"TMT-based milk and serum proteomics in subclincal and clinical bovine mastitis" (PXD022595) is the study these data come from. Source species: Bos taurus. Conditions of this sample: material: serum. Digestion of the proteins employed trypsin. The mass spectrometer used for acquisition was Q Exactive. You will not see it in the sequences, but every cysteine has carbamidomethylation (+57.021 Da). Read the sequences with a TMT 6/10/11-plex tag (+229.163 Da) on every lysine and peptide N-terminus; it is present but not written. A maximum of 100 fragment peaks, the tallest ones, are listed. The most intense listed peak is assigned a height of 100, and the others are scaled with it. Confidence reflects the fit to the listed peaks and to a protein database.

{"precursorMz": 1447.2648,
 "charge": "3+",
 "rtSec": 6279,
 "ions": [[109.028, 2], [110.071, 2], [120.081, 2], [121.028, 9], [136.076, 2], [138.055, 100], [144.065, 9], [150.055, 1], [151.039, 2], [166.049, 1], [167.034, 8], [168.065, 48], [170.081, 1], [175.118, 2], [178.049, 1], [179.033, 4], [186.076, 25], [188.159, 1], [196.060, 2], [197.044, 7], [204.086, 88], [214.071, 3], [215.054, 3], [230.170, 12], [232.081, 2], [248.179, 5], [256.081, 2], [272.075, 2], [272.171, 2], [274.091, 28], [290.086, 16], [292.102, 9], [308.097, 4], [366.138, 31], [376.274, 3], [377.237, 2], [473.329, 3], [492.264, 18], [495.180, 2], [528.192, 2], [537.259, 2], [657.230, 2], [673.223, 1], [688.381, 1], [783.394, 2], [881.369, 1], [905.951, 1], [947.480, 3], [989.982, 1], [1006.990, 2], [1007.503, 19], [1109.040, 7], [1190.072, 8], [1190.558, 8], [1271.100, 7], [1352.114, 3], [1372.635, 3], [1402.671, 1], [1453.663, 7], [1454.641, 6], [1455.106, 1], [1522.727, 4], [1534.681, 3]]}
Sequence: FDPVTGEVN(HexNAc4Hex5NeuAc1NeuGc2)STYPR picked at isotope +1
Est. probability: 0.90
Runners-up: none
Molecular formula: C173[13C]4H277N26[15N]O97; Monoisotopic mass: 4337.7677 Da; Matched intensity: 81%; Protein match: Hemopexin (HPX, Q3SZV7); Species: Bos taurus; Precursor neutral mass: 4338.773 Da (M+1 peak); Stretches of unproven order: P3-V4, T5-Y12
Ion assignments:
ion	m/z
y1	175.118
y2	272.171
b1	377.237
b2	492.264
b4	688.381
b12-NH3	1522.727
HexNAc fragment oxonium	138.055
HexNAc fragment oxonium	144.065
HexNAc-2H2O oxonium	168.065
HexNAc-H2O oxonium	186.076
HexNAc oxonium	204.086
NeuAc-H2O oxonium	274.091
NeuGc-H2O oxonium	290.086
NeuAc oxonium	292.102
NeuGc oxonium	308.097
HexHexNAc oxonium	366.138
Hex2HexNAc oxonium	528.192
HexHexNAcNeuAc oxonium	657.230
Y0++	905.951
Y1++	1007.503
Y2++	1109.040
Y3++	1190.072
Y4++	1271.100
Y5++	1352.114
F immonium	120.081
Y immonium	136.076
tag ion	230.170